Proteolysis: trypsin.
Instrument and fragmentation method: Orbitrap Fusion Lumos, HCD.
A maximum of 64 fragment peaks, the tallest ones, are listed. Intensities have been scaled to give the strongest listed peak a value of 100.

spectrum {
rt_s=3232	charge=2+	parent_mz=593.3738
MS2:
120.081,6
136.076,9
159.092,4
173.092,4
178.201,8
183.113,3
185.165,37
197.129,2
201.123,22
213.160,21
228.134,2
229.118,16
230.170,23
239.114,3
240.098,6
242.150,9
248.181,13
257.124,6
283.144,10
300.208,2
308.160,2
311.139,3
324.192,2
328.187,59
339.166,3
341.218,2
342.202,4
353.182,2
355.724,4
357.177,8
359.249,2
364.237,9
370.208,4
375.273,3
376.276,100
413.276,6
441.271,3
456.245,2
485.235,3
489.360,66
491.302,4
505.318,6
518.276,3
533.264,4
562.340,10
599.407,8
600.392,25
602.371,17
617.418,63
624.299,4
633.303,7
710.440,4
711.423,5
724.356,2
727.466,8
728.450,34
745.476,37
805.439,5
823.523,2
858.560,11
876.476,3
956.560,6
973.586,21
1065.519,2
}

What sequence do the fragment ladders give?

Neutral mass 1184.733 Da (precursor m/z 593.3738, 2+).

y ions: C-terminus first, starting mass water plus a proton (19.018):
y1 376.276: +357.258 = K(+229.16)
y2 489.360: +113.084 = L/I
y3 617.418: +128.058 = Q
y4 745.476: +128.058 = Q
y5 858.560: +113.084 = L/I
y6 973.586: +115.026 = D
MH+ - last y ion: 212.15 = perhaps L/I + V (order unknown)

b-ion ladder, read starting at the N-terminus, from a single proton (1.007):
b2 213.160: +212.153 = perhaps L/I + V (order unknown)
b3 328.187: +115.027 = D
b4 441.271: +113.084 = L/I

That gives [212.153]DLQQLK(tmt); these steps do not settle the rest. L is written for L/I.

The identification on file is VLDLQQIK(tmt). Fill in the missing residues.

Gap 212.153 -> VL (212.152)
Its calculated mass is 1184.733 Da, and the precursor gives 1184.733.

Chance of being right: 99%
Ion assignments: 185.165 (a2) | 201.123 (LD-CO internal) | 213.160 (b2) | 229.118 (LD internal) | 230.170 (whole tag) | 242.150 (LQ internal) | 257.124 (QQ internal) | 328.187 (b3) | 342.202 (LDL internal) | 357.177 (DLQ internal) | 359.249 (y1-NH3) | 370.208 (LQQ internal) | 376.276 (y1) | 413.276 (a4) | 441.271 (b4) | 485.235 (DLQQ internal) | 489.360 (y2) | 599.407 (y3-H2O) | 600.392 (y3-NH3) | 617.418 (y3) | 727.466 (y4-H2O) | 728.450 (y4-NH3) | 745.476 (y4) | 858.560 (y5) | 956.560 (y6-NH3) | 973.586 (y6)